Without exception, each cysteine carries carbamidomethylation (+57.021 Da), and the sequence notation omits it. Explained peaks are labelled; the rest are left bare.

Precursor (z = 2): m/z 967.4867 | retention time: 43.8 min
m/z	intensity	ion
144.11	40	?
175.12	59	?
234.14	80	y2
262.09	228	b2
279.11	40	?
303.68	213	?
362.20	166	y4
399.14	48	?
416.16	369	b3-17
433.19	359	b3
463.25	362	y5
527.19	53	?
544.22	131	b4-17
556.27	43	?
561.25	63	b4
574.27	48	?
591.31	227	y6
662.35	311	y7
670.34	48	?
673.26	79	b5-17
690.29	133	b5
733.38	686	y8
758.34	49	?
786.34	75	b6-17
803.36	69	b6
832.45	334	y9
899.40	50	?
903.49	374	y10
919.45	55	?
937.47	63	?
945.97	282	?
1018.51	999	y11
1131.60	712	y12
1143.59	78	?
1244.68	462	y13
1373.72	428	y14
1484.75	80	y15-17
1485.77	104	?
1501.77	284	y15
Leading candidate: M(ox)NK(carb)QELIDAVAAQTGASK [90%]
Formula: C79H136N24O30S | Backbone bonds with an ion: 14 of 17 | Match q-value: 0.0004 | Protein match: Bacterial DNA-binding family protein (hupB, A0A081V8L5) | Position in protein: 1-18 | Measured neutral mass: 1932.959 Da

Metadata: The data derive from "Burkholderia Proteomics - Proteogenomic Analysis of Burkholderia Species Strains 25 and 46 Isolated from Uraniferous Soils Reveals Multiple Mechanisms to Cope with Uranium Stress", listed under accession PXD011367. Taxonomy: Burkholderia sp. H5.7(2011). Experimental condition: strain: SRS-46; genome: SAMN08567954; material: cells; treatment: uranyl nitrate; dose: 1000 µM uranium; time: 1 day; medium: 4 M medium with 0.04% yeast extract. The proteins were cleaved with trypsin. Spectrometer: Q Exactive.